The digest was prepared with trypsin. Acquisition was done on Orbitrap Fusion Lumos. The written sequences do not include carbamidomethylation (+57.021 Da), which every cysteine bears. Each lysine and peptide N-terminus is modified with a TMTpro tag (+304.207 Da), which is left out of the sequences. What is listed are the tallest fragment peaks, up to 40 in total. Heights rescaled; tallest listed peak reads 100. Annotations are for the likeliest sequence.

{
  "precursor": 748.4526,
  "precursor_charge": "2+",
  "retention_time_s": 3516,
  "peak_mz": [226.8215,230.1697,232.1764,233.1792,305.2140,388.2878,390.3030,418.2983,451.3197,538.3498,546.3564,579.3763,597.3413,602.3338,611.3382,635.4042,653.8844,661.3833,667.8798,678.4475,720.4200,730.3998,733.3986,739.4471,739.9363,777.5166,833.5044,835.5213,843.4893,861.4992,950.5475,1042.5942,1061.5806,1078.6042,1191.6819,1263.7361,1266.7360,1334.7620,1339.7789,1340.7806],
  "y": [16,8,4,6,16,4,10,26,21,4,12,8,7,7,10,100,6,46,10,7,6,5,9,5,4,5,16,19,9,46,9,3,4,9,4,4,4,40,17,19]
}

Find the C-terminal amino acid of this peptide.
Lysine (K).

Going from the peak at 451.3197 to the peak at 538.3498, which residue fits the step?
Here the gap is 87.0301, a match for serine (S) with its residue mass of 87.0320.

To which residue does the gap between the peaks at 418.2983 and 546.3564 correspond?
Between the peaks lies a gap of 128.0581, matching glutamine (Q), for which the residue mass is 128.0586.

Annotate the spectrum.
451.3197 -> y1 +K, 538.3498 -> y2 +S, 635.4042 -> y3 +P, 835.5213 -> y5 +SL, 950.5475 -> y6 +D, 1078.6042 -> y7 +Q, 418.2983 -> b1 +L, 546.3564 -> b2 +Q, 661.3833 -> b3 +D, 861.4992 -> b5 +SL, 1061.5806 -> y7-NH3, 730.3998 -> b4-H2O, 843.4893 -> b5-H2O, 390.3030 -> a1, 833.5044 -> a5, 739.4471 -> p-H2O++, 739.9363 -> p-NH3++, 305.2140 -> cleaved tag

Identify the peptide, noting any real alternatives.
LQDSLPSK (very strong)

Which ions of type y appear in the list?
y1, y2, y3, y5, y6 and y7.

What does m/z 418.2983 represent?
Peak m/z 418.2983 -> b1: the first residue (L), charge 1+.